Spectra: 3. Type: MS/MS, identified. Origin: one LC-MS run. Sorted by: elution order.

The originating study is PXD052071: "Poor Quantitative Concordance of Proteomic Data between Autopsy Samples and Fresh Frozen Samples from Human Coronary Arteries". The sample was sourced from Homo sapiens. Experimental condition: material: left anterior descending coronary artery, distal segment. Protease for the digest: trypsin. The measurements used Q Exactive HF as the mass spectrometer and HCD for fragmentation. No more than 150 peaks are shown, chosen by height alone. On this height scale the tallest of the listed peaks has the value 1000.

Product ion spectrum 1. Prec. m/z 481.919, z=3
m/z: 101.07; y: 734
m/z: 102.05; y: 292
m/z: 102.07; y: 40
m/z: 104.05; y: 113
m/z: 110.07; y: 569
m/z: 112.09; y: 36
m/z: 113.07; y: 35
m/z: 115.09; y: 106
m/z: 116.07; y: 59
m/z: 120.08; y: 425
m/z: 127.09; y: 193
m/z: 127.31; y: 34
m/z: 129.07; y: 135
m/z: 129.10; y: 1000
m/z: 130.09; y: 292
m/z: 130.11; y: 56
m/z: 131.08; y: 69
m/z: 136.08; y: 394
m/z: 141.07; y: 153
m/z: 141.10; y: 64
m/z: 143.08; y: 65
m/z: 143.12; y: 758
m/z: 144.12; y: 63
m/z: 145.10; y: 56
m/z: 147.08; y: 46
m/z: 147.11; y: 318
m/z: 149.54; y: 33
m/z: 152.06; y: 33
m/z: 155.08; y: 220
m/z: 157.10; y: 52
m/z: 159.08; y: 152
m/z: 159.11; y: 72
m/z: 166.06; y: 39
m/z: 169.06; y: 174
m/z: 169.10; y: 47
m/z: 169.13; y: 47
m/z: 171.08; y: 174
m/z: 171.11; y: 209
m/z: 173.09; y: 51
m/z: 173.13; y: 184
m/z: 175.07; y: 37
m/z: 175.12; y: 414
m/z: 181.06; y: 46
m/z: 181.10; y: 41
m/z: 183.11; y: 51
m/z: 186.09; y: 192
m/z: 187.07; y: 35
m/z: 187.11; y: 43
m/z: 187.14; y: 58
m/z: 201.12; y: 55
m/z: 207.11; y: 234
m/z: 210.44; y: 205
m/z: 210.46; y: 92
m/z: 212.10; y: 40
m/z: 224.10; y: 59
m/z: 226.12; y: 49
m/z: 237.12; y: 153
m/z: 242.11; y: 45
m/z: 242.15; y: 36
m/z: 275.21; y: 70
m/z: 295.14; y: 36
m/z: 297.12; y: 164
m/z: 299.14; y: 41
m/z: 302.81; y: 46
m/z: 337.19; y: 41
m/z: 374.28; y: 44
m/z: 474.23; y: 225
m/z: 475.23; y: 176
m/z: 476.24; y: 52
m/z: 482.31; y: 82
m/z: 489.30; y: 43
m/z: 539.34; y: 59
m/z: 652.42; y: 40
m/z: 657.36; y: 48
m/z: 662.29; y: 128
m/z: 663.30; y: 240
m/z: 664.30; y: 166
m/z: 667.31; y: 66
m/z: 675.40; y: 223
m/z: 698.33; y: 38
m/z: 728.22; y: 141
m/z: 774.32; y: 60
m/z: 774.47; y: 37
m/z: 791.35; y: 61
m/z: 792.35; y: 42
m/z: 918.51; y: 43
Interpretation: EGQGGPGSVSVDVKK
Probability: 99%
Next best: none
Fragment matches: 129.10 = y1-H2O, 101.07 = immonium Q, 147.11 = y1, 130.09 = y1-NH3, 102.05 = a1, 675.40 = y6, 169.06 = b2-H2O, 297.12 = b3-H2O, 159.08 = a2, 275.21 = y2, 130.11 = y1-H2O M+1, 374.28 = y3, 489.30 = y4, 918.51 = y9, 102.07 = immonium Q M+1, 774.47 = y7, 187.07 = b2

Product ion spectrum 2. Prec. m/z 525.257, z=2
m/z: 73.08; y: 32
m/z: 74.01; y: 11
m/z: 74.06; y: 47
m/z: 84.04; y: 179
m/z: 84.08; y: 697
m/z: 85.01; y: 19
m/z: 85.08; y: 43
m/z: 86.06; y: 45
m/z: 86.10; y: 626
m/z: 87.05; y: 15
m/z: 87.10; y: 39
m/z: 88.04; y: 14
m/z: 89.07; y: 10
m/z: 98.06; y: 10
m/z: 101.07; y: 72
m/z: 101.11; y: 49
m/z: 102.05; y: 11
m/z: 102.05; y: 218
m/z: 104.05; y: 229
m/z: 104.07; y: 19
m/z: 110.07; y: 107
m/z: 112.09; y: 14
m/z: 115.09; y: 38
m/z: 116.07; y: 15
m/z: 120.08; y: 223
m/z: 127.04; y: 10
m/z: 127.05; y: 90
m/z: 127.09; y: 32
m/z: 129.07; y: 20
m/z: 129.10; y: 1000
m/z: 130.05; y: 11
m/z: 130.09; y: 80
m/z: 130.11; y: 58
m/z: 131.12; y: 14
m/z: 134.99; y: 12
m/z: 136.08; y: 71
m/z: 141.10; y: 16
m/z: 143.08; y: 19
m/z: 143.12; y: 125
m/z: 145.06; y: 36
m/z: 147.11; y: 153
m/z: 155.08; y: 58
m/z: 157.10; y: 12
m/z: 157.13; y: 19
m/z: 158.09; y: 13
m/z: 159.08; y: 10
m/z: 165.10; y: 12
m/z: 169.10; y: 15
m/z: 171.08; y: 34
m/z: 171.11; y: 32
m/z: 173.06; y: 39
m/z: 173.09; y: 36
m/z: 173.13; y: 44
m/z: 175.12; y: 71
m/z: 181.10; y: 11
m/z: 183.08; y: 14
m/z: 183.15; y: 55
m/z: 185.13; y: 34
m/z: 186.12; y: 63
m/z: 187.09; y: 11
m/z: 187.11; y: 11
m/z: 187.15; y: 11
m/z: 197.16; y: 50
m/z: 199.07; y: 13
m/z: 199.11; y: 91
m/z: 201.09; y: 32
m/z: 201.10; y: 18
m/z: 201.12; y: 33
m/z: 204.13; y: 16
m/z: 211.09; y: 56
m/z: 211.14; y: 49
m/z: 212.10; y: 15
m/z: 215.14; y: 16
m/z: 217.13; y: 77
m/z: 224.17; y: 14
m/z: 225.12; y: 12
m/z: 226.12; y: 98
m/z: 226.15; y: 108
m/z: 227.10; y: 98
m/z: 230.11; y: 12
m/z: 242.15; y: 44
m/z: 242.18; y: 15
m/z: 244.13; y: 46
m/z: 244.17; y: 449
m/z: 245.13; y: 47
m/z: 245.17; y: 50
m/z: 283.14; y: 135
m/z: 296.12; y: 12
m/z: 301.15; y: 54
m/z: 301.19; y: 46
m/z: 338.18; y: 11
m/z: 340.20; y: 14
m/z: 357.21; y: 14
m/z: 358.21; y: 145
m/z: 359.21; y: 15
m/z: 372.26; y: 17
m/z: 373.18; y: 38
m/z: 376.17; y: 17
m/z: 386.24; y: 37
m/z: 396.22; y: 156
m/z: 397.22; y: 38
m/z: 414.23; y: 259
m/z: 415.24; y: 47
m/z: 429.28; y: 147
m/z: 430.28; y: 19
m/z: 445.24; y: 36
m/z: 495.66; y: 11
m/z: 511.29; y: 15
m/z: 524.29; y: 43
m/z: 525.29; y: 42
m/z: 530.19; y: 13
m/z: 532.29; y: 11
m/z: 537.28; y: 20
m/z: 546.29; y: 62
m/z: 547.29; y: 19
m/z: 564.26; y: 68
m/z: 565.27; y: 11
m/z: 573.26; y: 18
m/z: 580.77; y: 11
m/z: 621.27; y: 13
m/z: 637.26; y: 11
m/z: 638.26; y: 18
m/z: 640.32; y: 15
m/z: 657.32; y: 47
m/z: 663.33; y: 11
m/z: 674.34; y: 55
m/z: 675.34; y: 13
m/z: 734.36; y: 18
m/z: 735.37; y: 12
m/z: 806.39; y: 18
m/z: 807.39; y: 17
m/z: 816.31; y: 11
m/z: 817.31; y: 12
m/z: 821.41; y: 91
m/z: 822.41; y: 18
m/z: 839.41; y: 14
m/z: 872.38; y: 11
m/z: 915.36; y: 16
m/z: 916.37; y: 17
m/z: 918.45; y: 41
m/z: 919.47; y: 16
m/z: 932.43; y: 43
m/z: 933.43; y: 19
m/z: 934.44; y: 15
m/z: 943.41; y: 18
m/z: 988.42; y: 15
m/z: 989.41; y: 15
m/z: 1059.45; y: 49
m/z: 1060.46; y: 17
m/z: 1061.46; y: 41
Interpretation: MPFQTSPGGK
Probability: 99%
Next best: none
Fragment matches: 129.10 = y1-H2O, 84.08 = immonium K-NH3, 104.05 = immonium M, 120.08 = immonium F, 84.04 = immonium Q-NH3, 147.11 = y1, 358.21 = y4, 821.41 = y8, 130.09 = y1-NH3, 101.07 = immonium Q, 186.12 = y2-H2O, 546.29 = y6, 130.11 = y1-H2O M+1, 211.09 = b2-H2O, 674.34 = y7, 101.11 = immonium K, 657.32 = y7-NH3, 74.06 = immonium T, 244.13 = y3-NH3, 85.08 = immonium K-NH3 M+1, 445.24 = y5, 547.29 = y6 M+1, 201.10 = a2, 822.41 = y8 M+1, 376.17 = b3, 204.13 = y2, 359.21 = y4 M+1, 340.20 = y4-H2O, 675.34 = y7 M+1, 187.11 = y2-NH3

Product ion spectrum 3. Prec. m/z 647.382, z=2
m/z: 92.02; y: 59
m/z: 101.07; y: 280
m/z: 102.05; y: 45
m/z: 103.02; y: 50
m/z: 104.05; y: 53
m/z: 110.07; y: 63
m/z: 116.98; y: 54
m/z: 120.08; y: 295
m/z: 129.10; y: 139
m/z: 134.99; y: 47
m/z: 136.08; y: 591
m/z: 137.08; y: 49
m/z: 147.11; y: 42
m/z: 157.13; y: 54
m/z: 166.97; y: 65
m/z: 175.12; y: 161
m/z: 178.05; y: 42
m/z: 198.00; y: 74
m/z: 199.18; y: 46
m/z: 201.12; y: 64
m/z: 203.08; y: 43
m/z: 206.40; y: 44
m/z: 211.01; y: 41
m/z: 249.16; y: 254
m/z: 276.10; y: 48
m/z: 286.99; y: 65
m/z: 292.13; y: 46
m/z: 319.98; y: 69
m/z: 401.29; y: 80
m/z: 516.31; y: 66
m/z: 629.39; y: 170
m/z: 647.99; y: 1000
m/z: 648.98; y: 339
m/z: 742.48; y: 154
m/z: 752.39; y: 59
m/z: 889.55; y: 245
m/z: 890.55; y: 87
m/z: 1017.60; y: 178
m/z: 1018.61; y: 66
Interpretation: LYQFLLDLLR
Probability: 99%
Next best: none
Fragment matches: 136.08 = immonium Y, 120.08 = immonium F, 101.07 = immonium Q, 249.16 = a2, 889.55 = y7, 1017.60 = y8, 629.39 = y5, 175.12 = y1, 742.48 = y6, 890.55 = y7 M+1, 401.29 = y3, 1018.61 = y8 M+1, 516.31 = y4, 137.08 = immonium Y M+1, 292.13 = YQ internal